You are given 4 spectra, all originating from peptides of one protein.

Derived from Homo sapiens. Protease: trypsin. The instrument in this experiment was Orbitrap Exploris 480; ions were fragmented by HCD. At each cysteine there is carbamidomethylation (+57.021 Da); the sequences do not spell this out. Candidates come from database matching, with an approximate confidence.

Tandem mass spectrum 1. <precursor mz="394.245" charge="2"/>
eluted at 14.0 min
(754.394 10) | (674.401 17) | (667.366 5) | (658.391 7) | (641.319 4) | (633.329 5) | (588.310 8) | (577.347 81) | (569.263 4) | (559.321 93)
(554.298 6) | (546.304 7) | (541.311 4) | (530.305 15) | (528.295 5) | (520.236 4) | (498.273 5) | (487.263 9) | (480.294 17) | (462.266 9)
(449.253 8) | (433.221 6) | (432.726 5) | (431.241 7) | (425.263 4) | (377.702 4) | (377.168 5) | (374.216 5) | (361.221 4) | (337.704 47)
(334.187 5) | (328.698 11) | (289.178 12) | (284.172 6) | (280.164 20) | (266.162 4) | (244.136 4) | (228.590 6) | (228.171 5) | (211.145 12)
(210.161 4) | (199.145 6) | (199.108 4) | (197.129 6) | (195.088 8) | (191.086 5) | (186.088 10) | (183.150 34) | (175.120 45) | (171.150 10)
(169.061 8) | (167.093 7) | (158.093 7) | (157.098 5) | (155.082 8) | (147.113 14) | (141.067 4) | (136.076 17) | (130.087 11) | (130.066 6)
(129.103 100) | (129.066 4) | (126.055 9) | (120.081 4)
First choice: IPPPVHK (99%)
Fragment annotation: 147.113 y(1), 284.172 y(2), 480.294 y(4), 577.347 y(5), 289.178 y(5)^2+, 674.401 y(6), 337.704 y(6)^2+, 211.145 b(2), 129.103 y(1)-H2O, 130.087 y(1)-NH3, 266.162 y(2)-H2O, 183.150 a(2), 334.187 internal PVH, 431.241 internal PPVH, 528.295 internal PPPVH

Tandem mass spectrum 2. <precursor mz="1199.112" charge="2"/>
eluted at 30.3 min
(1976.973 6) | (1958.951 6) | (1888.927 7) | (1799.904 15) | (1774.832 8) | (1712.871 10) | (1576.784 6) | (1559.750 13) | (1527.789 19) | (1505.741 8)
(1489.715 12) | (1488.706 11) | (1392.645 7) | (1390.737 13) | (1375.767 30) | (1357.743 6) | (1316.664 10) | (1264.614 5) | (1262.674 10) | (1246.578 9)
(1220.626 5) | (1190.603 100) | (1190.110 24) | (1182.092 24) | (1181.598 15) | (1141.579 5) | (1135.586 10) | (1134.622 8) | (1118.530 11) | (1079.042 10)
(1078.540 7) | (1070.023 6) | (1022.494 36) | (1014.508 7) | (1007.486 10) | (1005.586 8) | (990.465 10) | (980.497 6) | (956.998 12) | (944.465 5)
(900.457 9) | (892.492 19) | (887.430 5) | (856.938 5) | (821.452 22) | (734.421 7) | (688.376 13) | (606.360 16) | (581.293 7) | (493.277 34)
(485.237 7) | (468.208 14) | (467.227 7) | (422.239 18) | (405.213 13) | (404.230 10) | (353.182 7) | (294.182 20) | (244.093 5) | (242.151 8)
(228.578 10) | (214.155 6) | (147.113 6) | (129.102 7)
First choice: QLQDLSGQHQQELASQLAQFK (99%)
Fragment annotation: 147.113 y(1), 294.182 y(2), 422.239 y(3), 493.277 y(4), 606.360 y(5), 734.421 y(6), 821.452 y(7), 892.492 y(8), 1005.586 y(9), 1134.622 y(10), 1262.674 y(11), 1390.737 y(12), 1527.789 y(13), 1712.871 y(15), 856.938 y(15)^2+, 1799.904 y(16), 900.457 y(16)^2+, 956.998 y(17)^2+, 1014.508 y(18)^2+, 1078.540 y(19)^2+, 242.151 b(2), 485.237 b(4), 1007.486 b(9), 1392.645 b(12), 1505.741 b(13), 1576.784 b(14), 129.102 y(1)-H2O, 404.230 y(3)-H2O, 405.213 y(3)-NH3, 1070.023 y(19)-NH3^2+, 353.182 b(3)-NH3, 467.227 b(4)-H2O, 468.208 b(4)-NH3, 581.293 b(5)-NH3, 990.465 b(9)-NH3, 1118.530 b(10)-NH3, 1246.578 b(11)-NH3, 1488.706 b(13)-NH3, 1559.750 b(14)-NH3, 1774.832 b(16)-NH3, 887.430 b(16)-H2O^2+, 944.465 b(17)-NH3^2+, 1958.951 b(18)-NH3, 214.155 a(2), 1190.110 prec-H2O^2+, 1190.603 prec-NH3^2+, 244.093 internal QD, 1079.042 y(19)^2+ iso1, 1489.715 b(13)-NH3 iso1

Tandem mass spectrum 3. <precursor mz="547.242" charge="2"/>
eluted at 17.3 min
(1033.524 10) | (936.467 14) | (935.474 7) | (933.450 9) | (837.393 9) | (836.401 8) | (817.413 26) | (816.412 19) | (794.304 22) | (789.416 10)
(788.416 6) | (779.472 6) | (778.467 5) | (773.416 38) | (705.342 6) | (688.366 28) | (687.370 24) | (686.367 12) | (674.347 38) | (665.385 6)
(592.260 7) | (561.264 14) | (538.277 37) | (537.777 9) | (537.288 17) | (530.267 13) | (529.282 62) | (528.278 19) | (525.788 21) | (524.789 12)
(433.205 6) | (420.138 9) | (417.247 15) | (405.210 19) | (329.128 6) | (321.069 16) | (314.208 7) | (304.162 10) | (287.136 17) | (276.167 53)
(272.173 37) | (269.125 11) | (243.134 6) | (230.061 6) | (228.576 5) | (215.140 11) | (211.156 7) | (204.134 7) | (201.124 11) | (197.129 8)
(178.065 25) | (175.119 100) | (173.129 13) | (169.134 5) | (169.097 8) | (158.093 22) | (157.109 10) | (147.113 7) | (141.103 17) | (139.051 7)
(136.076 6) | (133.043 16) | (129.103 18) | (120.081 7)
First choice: CCVLQEER (99%)
Fragment annotation: 175.119 y(1), 304.162 y(2), 433.205 y(3), 561.264 y(4), 674.347 y(5), 773.416 y(6), 933.450 y(7), 321.069 b(2), 420.138 b(3), 157.109 y(1)-H2O, 158.093 y(1)-NH3, 287.136 y(2)-NH3, 133.043 a(1)

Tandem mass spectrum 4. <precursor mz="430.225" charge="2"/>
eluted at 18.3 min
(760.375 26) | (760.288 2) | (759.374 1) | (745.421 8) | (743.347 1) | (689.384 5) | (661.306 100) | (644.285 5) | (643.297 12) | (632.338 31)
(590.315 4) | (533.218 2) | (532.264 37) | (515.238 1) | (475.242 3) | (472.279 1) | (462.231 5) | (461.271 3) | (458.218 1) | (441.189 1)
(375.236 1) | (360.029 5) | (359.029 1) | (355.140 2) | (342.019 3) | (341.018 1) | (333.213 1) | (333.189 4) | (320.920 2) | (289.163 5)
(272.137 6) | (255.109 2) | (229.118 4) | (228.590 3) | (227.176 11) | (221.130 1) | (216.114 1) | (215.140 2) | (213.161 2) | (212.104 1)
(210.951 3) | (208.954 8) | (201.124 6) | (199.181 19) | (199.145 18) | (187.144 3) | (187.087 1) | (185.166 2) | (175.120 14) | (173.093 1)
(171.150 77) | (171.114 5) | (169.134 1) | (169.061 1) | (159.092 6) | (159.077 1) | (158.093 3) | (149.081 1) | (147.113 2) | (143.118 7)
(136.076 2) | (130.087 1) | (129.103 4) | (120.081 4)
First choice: VVEGWNR (99%)
Fragment annotation: 175.120 y(1), 289.163 y(2), 475.242 y(3), 532.264 y(4), 661.306 y(5), 760.375 y(6), 199.145 b(2), 158.093 y(1)-NH3, 272.137 y(2)-NH3, 458.218 y(3)-NH3, 515.238 y(4)-NH3, 643.297 y(5)-H2O, 644.285 y(5)-NH3, 743.347 y(6)-NH3, 171.150 a(2), 201.124 internal VE-CO, 229.118 internal VE, 159.092 immonium W

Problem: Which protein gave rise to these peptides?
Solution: Centrobin (CNTROB, Q8N137).

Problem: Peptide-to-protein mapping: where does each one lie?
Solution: VVEGWNR (242-248), CCVLQEER (327-334), QLQDLSGQHQQELASQLAQFK (484-504), IPPPVHK (753-759).

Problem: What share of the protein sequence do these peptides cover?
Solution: 43/903 residues (5%).